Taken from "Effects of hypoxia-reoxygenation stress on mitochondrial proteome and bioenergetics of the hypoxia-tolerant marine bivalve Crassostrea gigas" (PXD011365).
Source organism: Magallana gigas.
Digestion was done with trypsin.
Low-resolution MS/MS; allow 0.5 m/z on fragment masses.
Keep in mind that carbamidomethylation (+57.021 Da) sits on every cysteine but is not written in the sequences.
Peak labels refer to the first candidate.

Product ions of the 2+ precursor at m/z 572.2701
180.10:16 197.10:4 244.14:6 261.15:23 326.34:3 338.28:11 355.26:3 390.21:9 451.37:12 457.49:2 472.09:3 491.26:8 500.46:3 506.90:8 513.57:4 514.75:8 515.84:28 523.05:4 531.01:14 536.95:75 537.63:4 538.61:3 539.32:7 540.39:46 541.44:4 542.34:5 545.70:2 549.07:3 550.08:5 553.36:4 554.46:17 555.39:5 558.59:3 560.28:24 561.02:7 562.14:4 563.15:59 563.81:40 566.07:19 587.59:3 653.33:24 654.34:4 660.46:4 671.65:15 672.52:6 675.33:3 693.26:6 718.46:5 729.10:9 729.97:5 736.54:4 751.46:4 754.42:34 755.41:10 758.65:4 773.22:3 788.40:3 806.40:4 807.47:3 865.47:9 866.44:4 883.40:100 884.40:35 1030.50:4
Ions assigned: 338.28: y2; 451.37: y3; 653.33: y5; 754.42: y6; 883.40: y7; 1030.50: y8; 515.84: y8++; 261.15: b2; 390.21: b3; 491.26: b4; 693.26: b6; 806.40: b7; 865.47: y7-H2O; 506.90: y8-H2O++; 560.28: b5-H2O; 675.33: b6-H2O; 788.40: b7-H2O; 563.15: prec-H2O++; 654.34: y5 13C; 755.41: y6 13C; 807.47: b7 13C; 884.40: y7 13C
Suggested sequence: LM[Oxidation]ETSDIYR
Confidence: very strong, 99%
Chemical formula: C48H78N12O18S; Intensity explained: 52%; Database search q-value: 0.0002; Observed mass: 1142.526 Da